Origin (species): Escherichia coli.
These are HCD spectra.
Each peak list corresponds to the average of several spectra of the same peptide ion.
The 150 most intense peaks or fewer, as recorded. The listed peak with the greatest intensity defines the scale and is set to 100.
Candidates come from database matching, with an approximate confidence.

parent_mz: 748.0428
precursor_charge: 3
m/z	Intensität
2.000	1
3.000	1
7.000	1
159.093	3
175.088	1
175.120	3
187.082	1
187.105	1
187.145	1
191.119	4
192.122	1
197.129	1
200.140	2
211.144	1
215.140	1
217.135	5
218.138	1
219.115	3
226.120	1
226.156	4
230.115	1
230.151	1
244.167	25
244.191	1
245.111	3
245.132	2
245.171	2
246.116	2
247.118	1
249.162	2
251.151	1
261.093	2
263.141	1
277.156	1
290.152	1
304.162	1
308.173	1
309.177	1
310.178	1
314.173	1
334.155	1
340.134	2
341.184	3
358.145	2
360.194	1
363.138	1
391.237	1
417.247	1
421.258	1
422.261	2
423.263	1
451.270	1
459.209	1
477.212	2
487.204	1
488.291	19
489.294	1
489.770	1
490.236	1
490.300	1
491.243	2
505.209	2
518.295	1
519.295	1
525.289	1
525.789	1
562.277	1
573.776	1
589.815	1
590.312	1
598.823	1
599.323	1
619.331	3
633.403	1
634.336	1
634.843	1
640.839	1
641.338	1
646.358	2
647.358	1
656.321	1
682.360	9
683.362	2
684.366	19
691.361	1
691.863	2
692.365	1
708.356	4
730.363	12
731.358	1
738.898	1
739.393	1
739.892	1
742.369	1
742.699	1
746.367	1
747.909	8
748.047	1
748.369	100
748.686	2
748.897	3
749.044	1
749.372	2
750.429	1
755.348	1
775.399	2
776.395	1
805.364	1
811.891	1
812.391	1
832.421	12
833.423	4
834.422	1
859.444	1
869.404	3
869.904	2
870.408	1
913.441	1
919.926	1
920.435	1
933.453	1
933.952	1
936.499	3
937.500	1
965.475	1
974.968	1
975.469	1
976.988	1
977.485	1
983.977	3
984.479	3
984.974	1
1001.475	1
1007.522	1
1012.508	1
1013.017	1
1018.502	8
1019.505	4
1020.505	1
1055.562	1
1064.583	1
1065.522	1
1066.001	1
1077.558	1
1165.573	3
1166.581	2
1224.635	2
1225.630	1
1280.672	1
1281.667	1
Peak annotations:
159.09: immonium W
175.12: y1+
191.12: a2+
192.12: a2+ isotope
219.12: b2+
290.15: b3+
304.16: y2+
417.25: y3+
518.30: y4+
519.30: y4+ isotope
646.36: y5+
647.36: y5+ isotope
742.37: prec-NH3+++
742.70: prec-NH3+++ isotope
748.05: prec+++
775.40: y6+
776.40: y6+ isotope
832.42: y7+
833.42: y7+ isotope
834.42: y7+ 2nd isotope
859.44: b8-H2O+
913.44: b16++
976.99: y16++
977.49: y16++ isotope
1001.48: y8-NH3+
1012.51: y17++
1013.02: y17++ isotope
1018.50: y8+
1019.51: y8+ isotope
1020.51: y8+ 2nd isotope
1077.56: b10+
1165.57: y9+
1166.58: y9+ isotope
1224.64: b11+
1225.63: b11+ isotope
Peptide: AFAKTDKDSLFWGEQTIER
Confidence: 0.99
Competing matches: nothing close
Mods: none; Monoisotopic mass: 2241.1066 Da; Matched intensity: 18%; Protein: Uncharacterized protein YccJ (yccJ, P0AB14); Position in protein: 54-72; Organism: Escherichia coli